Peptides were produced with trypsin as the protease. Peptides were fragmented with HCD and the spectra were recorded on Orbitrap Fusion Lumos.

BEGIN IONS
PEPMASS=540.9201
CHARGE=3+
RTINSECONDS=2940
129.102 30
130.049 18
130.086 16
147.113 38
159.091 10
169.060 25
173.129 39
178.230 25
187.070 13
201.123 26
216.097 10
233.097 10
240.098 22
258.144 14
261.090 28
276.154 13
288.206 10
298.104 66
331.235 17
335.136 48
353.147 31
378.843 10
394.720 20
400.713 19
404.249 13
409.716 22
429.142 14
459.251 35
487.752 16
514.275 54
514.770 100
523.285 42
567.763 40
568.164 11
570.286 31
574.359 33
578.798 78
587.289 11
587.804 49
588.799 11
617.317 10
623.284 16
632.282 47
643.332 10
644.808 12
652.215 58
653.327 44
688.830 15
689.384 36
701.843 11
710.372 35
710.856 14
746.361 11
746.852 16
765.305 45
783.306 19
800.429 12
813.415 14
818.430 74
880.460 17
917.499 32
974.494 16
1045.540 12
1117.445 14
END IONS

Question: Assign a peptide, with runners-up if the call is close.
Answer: EGEMEQVEN(deam)GLKEK
Confidence: 0.99

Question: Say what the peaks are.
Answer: 147.11 = y1 | 276.15 = y2 | 404.25 = y3 | 574.36 = y5 | 689.38 = y6 | 818.43 = y7 | 409.72 = y7++ | 917.50 = y8 | 459.25 = y8++ | 1045.54 = y9 | 523.29 = y9++ | 587.80 = y10++ | 653.33 = y11++ | 746.36 = y13++ | 187.07 = b2 | 129.10 = y1-H2O | 130.09 = y1-NH3 | 258.14 = y2-H2O | 800.43 = y7-H2O | 400.71 = y7-H2O++ | 514.28 = y9-H2O++ | 514.77 = y9-NH3++ | 578.80 = y10-H2O++ | 644.81 = y11-NH3++ | 169.06 = b2-H2O | 298.10 = b3-H2O | 429.14 = b4-H2O | 233.10 = int EM-CO | 261.09 = int EM

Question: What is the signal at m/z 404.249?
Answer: m/z 404.249, ion y3, the last 3 residues (KEK), charge 1+.